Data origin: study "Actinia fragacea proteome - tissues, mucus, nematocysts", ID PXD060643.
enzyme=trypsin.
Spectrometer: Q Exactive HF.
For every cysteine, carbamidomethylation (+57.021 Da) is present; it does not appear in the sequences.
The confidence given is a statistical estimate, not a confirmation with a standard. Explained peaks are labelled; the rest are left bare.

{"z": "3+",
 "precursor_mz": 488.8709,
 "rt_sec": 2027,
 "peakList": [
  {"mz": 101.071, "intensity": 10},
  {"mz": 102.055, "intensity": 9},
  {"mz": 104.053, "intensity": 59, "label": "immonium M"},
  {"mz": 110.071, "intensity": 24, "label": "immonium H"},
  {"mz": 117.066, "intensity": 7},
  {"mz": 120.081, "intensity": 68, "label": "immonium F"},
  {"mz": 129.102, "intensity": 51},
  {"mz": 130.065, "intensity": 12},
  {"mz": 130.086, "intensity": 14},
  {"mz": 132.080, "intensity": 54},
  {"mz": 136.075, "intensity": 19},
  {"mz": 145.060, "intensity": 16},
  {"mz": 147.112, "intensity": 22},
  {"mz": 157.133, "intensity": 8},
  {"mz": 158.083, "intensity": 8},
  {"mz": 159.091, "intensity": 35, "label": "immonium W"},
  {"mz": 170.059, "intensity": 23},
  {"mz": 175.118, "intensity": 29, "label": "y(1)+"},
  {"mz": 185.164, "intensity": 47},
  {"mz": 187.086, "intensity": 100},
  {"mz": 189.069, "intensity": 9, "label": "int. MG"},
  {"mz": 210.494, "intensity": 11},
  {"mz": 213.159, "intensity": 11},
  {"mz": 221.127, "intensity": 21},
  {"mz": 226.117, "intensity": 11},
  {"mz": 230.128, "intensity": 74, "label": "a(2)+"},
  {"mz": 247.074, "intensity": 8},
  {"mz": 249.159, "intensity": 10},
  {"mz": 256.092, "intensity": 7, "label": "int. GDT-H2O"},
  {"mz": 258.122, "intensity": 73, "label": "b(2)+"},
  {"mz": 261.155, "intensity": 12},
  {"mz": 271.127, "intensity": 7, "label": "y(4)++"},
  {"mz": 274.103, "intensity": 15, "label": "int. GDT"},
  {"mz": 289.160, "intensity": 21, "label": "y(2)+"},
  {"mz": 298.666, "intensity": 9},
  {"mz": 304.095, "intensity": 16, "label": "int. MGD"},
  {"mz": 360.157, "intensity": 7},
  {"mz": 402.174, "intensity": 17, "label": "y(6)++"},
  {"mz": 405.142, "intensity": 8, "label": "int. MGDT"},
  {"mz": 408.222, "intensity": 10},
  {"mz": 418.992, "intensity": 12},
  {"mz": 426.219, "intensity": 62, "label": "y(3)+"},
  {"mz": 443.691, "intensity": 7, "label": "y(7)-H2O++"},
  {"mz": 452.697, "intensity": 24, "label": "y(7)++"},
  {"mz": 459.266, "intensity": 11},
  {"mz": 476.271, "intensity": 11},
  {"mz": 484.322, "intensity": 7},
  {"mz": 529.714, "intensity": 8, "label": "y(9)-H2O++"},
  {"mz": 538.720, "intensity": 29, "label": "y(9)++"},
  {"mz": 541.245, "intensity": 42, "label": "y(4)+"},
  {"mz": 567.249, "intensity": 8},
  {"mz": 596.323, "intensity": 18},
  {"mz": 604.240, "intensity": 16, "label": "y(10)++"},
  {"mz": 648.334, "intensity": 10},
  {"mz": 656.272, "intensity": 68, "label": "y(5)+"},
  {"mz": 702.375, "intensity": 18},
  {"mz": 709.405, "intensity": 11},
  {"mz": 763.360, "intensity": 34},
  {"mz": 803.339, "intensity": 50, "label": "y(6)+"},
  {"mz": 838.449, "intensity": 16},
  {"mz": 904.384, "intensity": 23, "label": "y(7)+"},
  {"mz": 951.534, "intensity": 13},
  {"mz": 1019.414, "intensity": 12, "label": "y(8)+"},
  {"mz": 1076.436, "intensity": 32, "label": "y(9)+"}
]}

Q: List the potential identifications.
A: AWMGDTFDDHNR (0.99)

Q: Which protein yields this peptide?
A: Peptidyl-glycine alpha-amidating monooxygenase B-like isoform X1 (LOC116290559, A0A6P8HEP5, Actinia tenebrosa), residues 422 to 433.